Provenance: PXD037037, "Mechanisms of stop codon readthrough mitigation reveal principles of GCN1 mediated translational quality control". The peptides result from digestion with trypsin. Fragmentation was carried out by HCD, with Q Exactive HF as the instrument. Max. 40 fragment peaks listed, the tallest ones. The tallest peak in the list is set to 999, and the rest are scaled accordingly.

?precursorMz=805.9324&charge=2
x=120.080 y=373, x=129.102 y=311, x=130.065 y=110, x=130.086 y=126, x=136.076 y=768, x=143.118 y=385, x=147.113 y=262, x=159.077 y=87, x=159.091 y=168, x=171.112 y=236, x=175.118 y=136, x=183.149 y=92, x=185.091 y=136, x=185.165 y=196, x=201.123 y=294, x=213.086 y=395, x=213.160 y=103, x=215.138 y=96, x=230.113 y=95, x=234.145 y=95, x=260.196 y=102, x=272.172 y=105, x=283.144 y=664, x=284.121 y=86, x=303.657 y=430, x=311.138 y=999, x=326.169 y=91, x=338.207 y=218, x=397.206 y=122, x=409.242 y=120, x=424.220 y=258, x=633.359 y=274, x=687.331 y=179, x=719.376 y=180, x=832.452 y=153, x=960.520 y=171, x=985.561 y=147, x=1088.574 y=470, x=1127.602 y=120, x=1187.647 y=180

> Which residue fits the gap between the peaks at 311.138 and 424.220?
Observed difference: 113.082. Matching residue: leucine or isoleucine (L/I). Residue mass: 113.084.

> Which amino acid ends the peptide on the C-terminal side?
It is lysine (K).

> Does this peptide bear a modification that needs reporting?
Yes. Mods: carbamidomethylation on C11.

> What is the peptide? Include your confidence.
YFLVGAGAIGC(+57.02)ELLK
Match probability: 0.99

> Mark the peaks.
| m/z | ion |
|---|---|
| 147.113 | y1 |
| 260.196 | y2 |
| 719.376 | y6 |
| 832.452 | y7 |
| 960.520 | y9 |
| 1088.574 | y11 |
| 1187.647 | y12 |
| 311.138 | b2 |
| 424.220 | b3 |
| 129.102 | y1-H2O |
| 130.086 | y1-NH3 |
| 283.144 | a2 |
| 143.118 | int. IG-CO |
| 171.112 | int. IG |
| 185.165 | int. LV-CO |
| 213.160 | int. LV |
| 120.080 | imm(F) |
| 136.076 | imm(Y) |